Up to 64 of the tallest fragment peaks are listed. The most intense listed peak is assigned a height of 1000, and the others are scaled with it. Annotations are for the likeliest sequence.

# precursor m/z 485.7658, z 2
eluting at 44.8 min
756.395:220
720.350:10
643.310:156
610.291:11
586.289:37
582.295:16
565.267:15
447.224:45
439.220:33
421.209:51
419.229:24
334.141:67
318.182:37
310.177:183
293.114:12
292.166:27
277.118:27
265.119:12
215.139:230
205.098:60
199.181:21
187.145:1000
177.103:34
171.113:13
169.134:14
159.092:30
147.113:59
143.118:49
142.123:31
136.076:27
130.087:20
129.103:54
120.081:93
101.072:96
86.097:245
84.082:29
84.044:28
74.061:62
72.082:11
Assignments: y1 at 147.113; y2 at 310.177; y3 at 439.220; y4 at 586.289; y5 at 643.310; y6 at 756.395; b2 at 215.139; y1-H2O at 129.103; y1-NH3 at 130.087; y2-H2O at 292.166; y3-H2O at 421.209; a1 at 74.061; a2 at 187.145; int. LG-CO at 143.118; int. LG at 171.113; int. GF-CO at 177.103; int. GF at 205.098; int. EY-CO at 265.119; int. FE at 277.118; int. EY at 293.114; int. LGF at 318.182; int. GFE at 334.141; int. LGFE at 447.224; imm E-H2O at 84.044; imm K-NH3 at 84.082; imm L/I at 86.097; imm F at 120.081; imm Y at 136.076
Putative peptide: TLLGFEYK
Estimated confidence: near certain
Mods: none; Matched intensity: 91%; Cleavages seen: 6 of 7; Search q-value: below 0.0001; From protein: NAD-dependent epimerase/dehydratase domain-containing protein (FUG_LOCUS257649, A0A2H3FTY9); Protein's organism: Gibberella zeae; Measured neutral mass: 969.517 Da; Order not fixed by the main ion series: T1-L2

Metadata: The sample material stems from Fusarium graminearum. Conditions of this sample: extract: stress granule-enriched fraction. Enzyme: trypsin. MS instrument: Q Exactive.